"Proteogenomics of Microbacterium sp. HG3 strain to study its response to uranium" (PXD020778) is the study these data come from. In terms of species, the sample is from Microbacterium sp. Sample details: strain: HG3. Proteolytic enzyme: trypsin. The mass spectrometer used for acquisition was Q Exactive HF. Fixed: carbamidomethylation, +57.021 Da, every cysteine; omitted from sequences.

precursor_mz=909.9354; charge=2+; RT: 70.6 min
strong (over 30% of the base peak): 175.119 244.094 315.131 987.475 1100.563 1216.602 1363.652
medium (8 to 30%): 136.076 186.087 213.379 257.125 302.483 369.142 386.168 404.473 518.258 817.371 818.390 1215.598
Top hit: AANEAFDLGLNNADIDR (firm, 99%)
Modified residues: none
Calculated mass: 1817.8544 Da
Mass error: +1.0 ppm
Precursor neutral mass: 1817.856 Da
Order taken from the database: A1-N3, A5-F6, L8-A13, D14-D16
Marked peaks:
ion	m/z
y1	175.12
int(AN)	186.09
int(NE)	244.09
b3	257.13
int(ANE)	315.13
b4-NH3	369.14
b4	386.17
y4	518.26
y10	1100.56
y11	1215.60